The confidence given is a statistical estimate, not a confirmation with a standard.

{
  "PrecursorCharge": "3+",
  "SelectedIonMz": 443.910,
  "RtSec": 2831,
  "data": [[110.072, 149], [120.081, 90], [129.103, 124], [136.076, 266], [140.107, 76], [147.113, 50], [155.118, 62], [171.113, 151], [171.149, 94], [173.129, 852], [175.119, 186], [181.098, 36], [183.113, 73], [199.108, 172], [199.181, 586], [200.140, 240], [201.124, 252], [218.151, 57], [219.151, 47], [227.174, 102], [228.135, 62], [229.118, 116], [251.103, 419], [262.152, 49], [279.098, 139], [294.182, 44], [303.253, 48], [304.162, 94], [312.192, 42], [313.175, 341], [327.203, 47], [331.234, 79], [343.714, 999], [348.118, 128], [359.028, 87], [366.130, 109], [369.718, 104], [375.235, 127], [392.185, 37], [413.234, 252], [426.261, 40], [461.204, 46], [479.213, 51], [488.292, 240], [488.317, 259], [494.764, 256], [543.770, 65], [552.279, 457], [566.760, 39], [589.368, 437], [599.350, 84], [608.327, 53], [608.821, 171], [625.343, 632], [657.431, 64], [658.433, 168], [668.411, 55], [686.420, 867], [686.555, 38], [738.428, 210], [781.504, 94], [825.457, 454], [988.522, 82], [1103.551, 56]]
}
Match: LLDYSLHK[Propionyl]ER [fairly high, 90%]
Modified residues: propionylation on K8
Calculated mass: 1328.7089 Da
Backbone bonds with an ion: 8 of 9
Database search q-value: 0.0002
Protein's organism: Homo sapiens
Measured neutral mass: 1328.708 Da
Residues the ladder does not order: H7-K8
Fragment matches:
110.072	immonium H
136.076	immonium Y
175.119	y1
199.181	a2
227.174	b2
304.162	y2
313.175	y4^2
348.118	internal DYS-H2O
366.130	internal DYS
369.718	y5^2
392.185	internal LDY
413.234	y6^2
479.213	internal LDYS
494.764	y7^2
543.770	y8-NH3^2
552.279	y8^2
608.821	y9^2
625.343	y4
738.428	y5
825.457	y6
988.522	y7
1103.551	y8

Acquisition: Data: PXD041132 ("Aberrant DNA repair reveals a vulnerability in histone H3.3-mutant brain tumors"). The sample under study is from Homo sapiens. Recorded for this sample: strain: U2OS; material: cells (histone gel bands from total extract). Digestion of the proteins employed trypsin. Instrument = Q Exactive HF; fragmentation = HCD.